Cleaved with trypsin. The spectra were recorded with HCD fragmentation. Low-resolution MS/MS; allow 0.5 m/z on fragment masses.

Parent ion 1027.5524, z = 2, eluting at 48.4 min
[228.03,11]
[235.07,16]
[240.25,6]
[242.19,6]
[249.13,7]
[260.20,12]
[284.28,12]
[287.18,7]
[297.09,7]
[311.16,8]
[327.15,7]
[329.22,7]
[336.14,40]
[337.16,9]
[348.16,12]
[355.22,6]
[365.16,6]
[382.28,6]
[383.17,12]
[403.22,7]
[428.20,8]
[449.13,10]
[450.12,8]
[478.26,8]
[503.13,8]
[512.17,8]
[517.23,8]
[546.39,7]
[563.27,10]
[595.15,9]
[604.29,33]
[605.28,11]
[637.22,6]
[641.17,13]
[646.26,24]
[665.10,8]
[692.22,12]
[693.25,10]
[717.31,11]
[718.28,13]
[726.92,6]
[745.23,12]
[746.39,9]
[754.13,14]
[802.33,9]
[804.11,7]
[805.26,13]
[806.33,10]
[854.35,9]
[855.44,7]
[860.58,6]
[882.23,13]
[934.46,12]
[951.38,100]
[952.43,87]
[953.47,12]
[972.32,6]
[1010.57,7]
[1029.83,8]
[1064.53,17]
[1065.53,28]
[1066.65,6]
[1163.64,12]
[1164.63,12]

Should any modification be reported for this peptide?
Modifications to report: none.

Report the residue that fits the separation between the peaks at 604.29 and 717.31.
Gap of 113.02 observed, consistent with residue mass 113.08 for leucine or isoleucine (L/I).

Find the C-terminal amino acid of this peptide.
K, lysine.

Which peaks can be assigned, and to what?
260.20 → y2 +LK
503.13 → y4 +NE
604.29 → y5 +T
717.31 → y6 +I
854.35 → y7 +H
951.38 → y8 +P
1064.53 → y9 +I
1163.64 → y10 +V
336.14 → b3 +GDY
449.13 → b4 +L
563.27 → b6 +GG
242.19 → y2-H2O
934.46 → y8-NH3
646.26 → b7-H2O
745.23 → b8-H2O
972.32 → b10-H2O
478.26 → a5
605.28 → y5 iso1
855.44 → y7 iso1

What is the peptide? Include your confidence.
GDYLGGTVQVIPHITNELK (firm, 99%)

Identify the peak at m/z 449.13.
You are looking at b4 at m/z 449.13, which corresponds to the first 4 residues (GDYL), charge 1+.

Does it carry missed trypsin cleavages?
No site was missed.

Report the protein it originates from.
CTP synthase (pyrG, P13242), residues 105 to 123.

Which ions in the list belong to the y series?
y2, y4, y5, y6, y7, y8, y9 and y10.